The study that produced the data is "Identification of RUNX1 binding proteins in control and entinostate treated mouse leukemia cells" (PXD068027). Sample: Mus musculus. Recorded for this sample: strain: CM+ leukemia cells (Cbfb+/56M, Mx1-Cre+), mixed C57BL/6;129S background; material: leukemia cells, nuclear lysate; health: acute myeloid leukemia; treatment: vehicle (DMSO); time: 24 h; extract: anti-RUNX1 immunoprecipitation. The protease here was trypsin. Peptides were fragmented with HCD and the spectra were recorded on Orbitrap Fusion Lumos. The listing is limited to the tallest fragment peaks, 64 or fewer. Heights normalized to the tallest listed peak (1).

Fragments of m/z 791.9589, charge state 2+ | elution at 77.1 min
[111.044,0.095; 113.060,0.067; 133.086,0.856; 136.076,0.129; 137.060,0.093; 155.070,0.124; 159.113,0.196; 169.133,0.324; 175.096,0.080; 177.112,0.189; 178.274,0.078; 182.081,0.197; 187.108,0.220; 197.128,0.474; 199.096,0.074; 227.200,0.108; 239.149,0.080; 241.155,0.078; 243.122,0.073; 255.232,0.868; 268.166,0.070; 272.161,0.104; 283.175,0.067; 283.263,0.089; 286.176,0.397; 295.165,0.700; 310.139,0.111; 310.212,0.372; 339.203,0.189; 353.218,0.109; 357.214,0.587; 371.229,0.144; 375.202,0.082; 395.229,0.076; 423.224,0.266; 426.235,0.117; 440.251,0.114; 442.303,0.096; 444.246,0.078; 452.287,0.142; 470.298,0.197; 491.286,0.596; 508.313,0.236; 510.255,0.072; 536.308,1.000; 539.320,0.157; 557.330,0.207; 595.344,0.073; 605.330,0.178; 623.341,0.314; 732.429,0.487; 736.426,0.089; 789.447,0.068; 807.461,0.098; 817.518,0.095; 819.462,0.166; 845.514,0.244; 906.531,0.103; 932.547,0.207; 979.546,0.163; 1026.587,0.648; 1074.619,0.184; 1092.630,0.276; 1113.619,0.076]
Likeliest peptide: SVVALSPPDLLPVLY
Probability: 0.99
Molecular formula: C76H123N15O21 | Share of listed intensity explained: 53% | Bonds covered: 9 of 14 | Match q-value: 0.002 | Species: Mus musculus | Cleavage: one end was not made by the enzyme | Order not fixed by the main ion series: S1-V2, P7-L10, P12-V13
Matched peaks:
ion	m/z
immonium Y	136.08
a2	159.11
y1	182.08
b2	187.11
b3-H2O	268.17
int ALS	272.16
b3	286.18
y2	295.17
int PPD	310.14
int LPV	310.21
b4-H2O	339.20
b4	357.21
int VALS	371.23
int LSPP	395.23
int PPDL	423.22
a5	442.30
b5-H2O	452.29
b5	470.30
y4	491.29
int PPDLL	536.31
b6-H2O	539.32
b6	557.33
b10	979.55
y9	1026.59
b11-H2O	1074.62
b11	1092.63
y10	1113.62